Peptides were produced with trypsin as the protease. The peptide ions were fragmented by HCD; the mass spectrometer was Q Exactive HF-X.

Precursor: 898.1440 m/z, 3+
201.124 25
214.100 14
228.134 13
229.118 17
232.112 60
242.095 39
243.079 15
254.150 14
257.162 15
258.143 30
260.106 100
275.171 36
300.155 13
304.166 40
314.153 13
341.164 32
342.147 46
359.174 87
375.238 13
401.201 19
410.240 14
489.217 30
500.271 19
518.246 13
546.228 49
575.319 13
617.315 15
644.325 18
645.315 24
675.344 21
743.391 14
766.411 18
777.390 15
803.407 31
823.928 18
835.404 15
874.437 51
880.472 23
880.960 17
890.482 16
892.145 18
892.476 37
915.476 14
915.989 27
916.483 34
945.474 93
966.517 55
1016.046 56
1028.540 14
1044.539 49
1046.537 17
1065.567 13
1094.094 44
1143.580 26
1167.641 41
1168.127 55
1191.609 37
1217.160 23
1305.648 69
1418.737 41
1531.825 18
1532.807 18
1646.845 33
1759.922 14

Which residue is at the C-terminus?
Lysine, K.

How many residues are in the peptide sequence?
A total of 24 residues.

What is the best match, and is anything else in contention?
QMVFGVVTAIDLLNFVAAQERDQK
How sure: firm
Also possible: nothing close

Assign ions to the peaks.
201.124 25 internal VT
214.100 14 ?
228.134 13 internal LN
229.118 17 internal ID
232.112 60 a2
242.095 39 b2-H2O
243.079 15 b2-NH3
254.150 14 ?
257.162 15 y2-H2O
258.143 30 y2-NH3
260.106 100 b2
275.171 36 y2
300.155 13 internal AID
304.166 40 internal VFG
314.153 13 ?
341.164 32 b3-H2O
342.147 46 b3-NH3
359.174 87 b3
375.238 13 ?
401.201 19 internal TAID
410.240 14 ?
489.217 30 b4-NH3
500.271 19 ?
518.246 13 ?
546.228 49 ?
575.319 13 ?
617.315 15 ?
644.325 18 b6-H2O
645.315 24 b6-NH3
675.344 21 y5
743.391 14 b7-H2O
766.411 18 y13++
777.390 15 ?
803.407 31 y6
823.928 18 y14++
835.404 15 ?
874.437 51 y7
880.472 23 y15++
880.960 17 ?
890.482 16 ?
892.145 18 precursor-H2O+++
892.476 37 precursor-NH3+++
915.476 14 b9-H2O
915.989 27 y16++
916.483 34 y16++ M+1
945.474 93 y8
966.517 55 y17++
1016.046 56 y18++
1028.540 14 ?
1044.539 49 y9
1046.537 17 ?
1065.567 13 y19++
1094.094 44 y20++
1143.580 26 b11-H2O
1167.641 41 y21++
1168.127 55 ?
1191.609 37 y10
1217.160 23 y22++
1305.648 69 y11
1418.737 41 y12
1531.825 18 y13
1532.807 18 ?
1646.845 33 y14
1759.922 14 y15